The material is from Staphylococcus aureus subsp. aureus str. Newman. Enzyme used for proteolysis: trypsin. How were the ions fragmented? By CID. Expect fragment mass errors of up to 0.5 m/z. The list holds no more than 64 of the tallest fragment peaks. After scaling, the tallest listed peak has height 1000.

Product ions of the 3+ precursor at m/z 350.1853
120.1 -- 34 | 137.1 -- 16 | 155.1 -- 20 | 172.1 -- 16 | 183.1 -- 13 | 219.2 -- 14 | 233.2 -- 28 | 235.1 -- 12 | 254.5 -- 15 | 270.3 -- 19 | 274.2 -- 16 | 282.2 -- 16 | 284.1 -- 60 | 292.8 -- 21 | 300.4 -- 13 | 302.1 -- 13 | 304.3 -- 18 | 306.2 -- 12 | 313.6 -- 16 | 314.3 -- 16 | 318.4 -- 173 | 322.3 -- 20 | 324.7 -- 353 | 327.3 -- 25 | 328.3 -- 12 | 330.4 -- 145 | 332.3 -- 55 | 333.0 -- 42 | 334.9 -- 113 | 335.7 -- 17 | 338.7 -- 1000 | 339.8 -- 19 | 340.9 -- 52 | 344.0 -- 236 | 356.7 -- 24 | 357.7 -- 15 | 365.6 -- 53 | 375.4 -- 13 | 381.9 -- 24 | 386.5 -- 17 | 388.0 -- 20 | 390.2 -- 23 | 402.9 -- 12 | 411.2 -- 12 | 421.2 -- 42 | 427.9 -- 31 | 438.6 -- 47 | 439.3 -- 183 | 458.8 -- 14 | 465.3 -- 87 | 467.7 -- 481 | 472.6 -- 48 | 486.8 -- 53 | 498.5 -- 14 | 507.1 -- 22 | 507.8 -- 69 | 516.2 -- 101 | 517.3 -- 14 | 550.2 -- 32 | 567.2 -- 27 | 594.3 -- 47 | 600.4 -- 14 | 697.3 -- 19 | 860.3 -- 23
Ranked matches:
1. NGFK(+8)EFYK(+8) | confident, 99%
Mods: a heavy SILAC label on K4 and a heavy SILAC label on K8
Chemical formula: C38[13C]12H69N7[15N]4O13
Calculated mass: 1047.5360 Da
Matched intensity: 21%
Backbone bonds with an ion: 4 of 7
Source protein: Ketol-acid reductoisomerase (NADP(+)) (ilvC, A6QIQ2)
Taxon: Staphylococcus aureus
Neutral mass: 1047.534 Da
Residues the ladder does not order: G2-K4, Y7-K8
Peaks accounted for:
mz,ion
120.1,F immonium
233.2,y3(2+)
292.8,b5(2+)
318.4,y2
465.3,y3
467.7,y7(2+)
594.3,y4